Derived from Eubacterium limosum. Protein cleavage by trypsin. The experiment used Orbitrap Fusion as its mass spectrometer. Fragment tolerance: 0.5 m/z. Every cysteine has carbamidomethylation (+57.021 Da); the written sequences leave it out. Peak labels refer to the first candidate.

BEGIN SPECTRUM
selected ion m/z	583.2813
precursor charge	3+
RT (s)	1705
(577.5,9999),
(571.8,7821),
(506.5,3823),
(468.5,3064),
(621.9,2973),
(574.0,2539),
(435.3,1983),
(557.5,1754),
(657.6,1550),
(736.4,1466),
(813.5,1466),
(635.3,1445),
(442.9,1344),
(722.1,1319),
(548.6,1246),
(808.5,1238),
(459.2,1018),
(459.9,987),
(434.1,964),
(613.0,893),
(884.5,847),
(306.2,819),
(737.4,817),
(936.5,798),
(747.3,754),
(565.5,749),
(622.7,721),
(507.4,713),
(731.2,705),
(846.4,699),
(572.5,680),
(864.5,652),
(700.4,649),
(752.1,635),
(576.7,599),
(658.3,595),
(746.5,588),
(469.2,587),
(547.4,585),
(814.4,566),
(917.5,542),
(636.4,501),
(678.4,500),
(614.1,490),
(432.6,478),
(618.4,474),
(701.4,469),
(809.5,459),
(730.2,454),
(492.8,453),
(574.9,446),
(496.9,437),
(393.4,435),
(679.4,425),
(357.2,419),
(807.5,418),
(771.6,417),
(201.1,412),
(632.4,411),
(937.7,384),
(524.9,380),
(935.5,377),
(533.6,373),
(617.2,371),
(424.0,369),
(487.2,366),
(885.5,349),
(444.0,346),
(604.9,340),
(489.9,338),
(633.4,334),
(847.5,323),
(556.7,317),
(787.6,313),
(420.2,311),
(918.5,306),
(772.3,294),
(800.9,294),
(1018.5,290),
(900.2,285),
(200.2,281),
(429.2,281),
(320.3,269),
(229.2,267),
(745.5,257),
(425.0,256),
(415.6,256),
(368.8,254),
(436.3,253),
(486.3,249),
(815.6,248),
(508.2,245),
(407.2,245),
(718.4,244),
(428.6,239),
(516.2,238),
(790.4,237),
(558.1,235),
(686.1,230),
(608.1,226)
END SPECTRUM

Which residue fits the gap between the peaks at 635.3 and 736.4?
For a gap of 101.1, the match is threonine (T), with residue mass 101.0.

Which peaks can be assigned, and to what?
306.2: y2, 435.3: y3, 635.3: y5, 736.4: y6, 864.5: y7, 935.5: y8, 468.5: y8^2+, 201.1: b2, 357.2: b3, 700.4: b6, 813.5: b7, 884.5: b8, 442.9: b8^2+, 557.5: b10^2+, 621.9: b11^2+, 657.6: b12^2+, 722.1: b13^2+, 459.2: y8-H2O^2+, 548.6: b10-H2O^2+, 613.0: b11-H2O^2+, 506.5: b9^2+ or y4, 577.5: parent-H2O^3+, 436.3: y3 iso1, 636.4: y5 iso1, 737.4: y6 iso1, 814.4: b7 iso1, 885.5: b8 iso1

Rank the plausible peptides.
{"AERDDLIAQTEAEMR": "almost certain, 99%"}

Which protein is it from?
Aspartyl-tRNA amidotransferase (B2M23_12265, A0A0U3EDA4), residues 70 to 84.

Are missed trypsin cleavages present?
Count: 1. Location: after R3.

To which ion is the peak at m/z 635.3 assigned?
m/z 635.3 is labelled y5, which refers to the last 5 residues (EAEMR), charge 1+.

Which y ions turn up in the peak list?
y2, y3, y5, y6, y7 and y8.